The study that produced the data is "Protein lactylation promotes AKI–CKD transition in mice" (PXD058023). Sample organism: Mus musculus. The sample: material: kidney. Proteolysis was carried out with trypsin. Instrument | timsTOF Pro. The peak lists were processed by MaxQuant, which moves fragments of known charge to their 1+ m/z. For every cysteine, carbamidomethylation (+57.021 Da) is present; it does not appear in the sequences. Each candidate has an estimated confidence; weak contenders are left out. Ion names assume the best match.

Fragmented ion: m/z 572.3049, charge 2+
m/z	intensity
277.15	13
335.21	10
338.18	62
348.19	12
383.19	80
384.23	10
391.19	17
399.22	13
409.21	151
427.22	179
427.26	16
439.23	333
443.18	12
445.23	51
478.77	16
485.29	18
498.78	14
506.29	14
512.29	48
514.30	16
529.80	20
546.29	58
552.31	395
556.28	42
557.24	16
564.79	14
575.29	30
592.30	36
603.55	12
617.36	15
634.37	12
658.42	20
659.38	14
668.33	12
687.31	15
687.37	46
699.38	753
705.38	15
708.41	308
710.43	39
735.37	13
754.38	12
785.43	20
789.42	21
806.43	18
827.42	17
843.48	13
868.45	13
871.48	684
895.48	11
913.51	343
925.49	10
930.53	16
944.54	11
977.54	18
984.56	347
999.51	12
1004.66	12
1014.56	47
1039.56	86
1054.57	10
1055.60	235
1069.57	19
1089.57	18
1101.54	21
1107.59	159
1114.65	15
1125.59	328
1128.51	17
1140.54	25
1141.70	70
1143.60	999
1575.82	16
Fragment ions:
  338.18 y2
  439.23 y3
  552.31 y4
  699.38 y5
  913.51 y6
  1014.56 y7
  445.23 b3
  592.30 b4
  705.38 b5
  806.43 b6
  498.78 y7-H2O++
  427.22 b3-H2O
  687.37 b5-H2O
  1143.60 p
Best hit: ETK(+86.04)FITYR
Confidence in the match: very likely, 90%
Calculated monoisotopic mass: 1142.5972 Da
Error: -1.7 ppm
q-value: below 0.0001
From protein: Transcription elongation regulator 1 (Tcerg1, Q8CGF7)
Organism: Mus musculus
Stretches of unproven order: Y7-R8